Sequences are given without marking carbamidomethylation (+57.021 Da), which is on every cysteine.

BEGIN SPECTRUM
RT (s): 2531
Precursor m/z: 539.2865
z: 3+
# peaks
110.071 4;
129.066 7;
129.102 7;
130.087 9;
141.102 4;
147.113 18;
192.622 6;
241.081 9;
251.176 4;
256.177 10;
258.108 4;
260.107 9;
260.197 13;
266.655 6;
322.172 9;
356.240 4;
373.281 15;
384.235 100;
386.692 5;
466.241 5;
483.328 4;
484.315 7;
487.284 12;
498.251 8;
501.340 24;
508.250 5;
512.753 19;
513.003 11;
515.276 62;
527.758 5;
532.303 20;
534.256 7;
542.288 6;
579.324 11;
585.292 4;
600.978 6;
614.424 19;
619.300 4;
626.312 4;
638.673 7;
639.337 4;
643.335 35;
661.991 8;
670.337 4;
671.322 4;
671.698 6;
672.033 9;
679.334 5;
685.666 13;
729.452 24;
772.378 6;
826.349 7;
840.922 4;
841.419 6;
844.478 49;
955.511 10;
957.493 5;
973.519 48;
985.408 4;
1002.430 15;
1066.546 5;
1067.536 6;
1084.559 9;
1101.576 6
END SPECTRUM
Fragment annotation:
y1 +K	147.113
y2 +L	260.197
y3 +L	373.281
y4 +Q	501.340
y4^2	251.176
y5 +I	614.424
y6 +D	729.452
y7 +D	844.478
y8 +E	973.519
y9 +Q	1101.576
b2 +RV	256.177
b3 +Q	384.235
b3^2	192.622
b4 +M	515.276
b5 +Q	643.335
b5^2	322.172
b6 +E	772.378
b6^2	386.692
b8 +DD	1002.430
y1-H2O	129.102
y1-NH3	130.087
y4-H2O	483.328
y4-NH3	484.315
y8-H2O	955.511
y9-NH3	1084.559
y9-H2O^2	542.288
b4-NH3	498.251
b5-NH3	626.312
b8-NH3	985.408
a3	356.240
a4	487.284
int QE	258.108
int QM	260.107
Candidates, best first: {"RVQMQEDDIQLLK": "99%"}
Calculated monoisotopic mass: 1614.8399 Da; Matched intensity: 72%; Cleavages seen: 11 of 12; Protein match: Echinoderm microtubule-associated protein-like 1 (EML1, O00423); Position in protein: 44-56; Precursor neutral mass: 1614.838 Da; Residues whose order the peaks leave open: R1-V2

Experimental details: The sample was sourced from Homo sapiens. Precursor fragmentation: HCD.